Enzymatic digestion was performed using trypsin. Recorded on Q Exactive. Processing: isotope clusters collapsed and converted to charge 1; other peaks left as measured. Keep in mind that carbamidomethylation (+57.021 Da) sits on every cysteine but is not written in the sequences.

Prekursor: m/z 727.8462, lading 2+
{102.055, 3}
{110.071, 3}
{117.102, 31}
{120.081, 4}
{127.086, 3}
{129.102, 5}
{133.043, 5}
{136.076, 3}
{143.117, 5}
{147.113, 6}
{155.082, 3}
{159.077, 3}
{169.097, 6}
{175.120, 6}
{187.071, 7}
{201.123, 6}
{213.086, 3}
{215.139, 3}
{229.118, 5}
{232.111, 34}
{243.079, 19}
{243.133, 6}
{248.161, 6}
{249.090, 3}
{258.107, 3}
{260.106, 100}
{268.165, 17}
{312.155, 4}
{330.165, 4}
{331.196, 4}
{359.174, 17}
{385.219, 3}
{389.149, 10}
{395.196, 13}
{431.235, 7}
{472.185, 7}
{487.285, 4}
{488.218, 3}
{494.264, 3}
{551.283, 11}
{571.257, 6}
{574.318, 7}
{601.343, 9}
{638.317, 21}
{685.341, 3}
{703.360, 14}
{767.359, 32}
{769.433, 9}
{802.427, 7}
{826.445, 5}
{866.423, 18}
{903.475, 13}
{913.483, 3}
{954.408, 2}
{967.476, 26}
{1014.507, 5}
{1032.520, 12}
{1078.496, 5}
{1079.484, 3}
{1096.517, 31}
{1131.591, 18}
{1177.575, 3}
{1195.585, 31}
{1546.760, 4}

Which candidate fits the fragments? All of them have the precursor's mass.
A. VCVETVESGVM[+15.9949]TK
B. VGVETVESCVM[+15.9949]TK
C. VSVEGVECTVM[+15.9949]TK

Chosen: A (VCVETVESGVM[+15.9949]TK). Compare the matched b and y ions: 14 for A, 4 for B and 4 for C.

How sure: 0.99
Peak identities:
* 147.113 = y1
* 248.161 = y2
* 395.196 = y3
* 494.264 = y4
* 551.283 = y5
* 638.317 = y6
* 767.359 = y7
* 866.423 = y8
* 967.476 = y9
* 1096.517 = y10
* 1195.585 = y11
* 260.106 = b2
* 359.174 = b3
* 488.218 = b4
* 129.102 = y1-H2O
* 331.196 = y3-CH4SO
* 487.285 = y5-CH4SO
* 574.318 = y6-CH4SO
* 703.360 = y7-CH4SO
* 802.427 = y8-CH4SO
* 903.475 = y9-CH4SO
* 1032.520 = y10-CH4SO
* 1079.484 = y10-NH3
* 1131.591 = y11-CH4SO
* 1177.575 = y11-H2O
* 571.257 = b5-H2O
* 232.111 = a2
* 201.123 = TV internal
* 229.118 = VE internal
* 249.090 = M[+15.9949]T internal
* 312.155 = VET-H2O internal
* 330.165 = VET internal
* 389.149 = CVE internal
* 102.055 = immonium E
* 133.043 = immonium C(cam)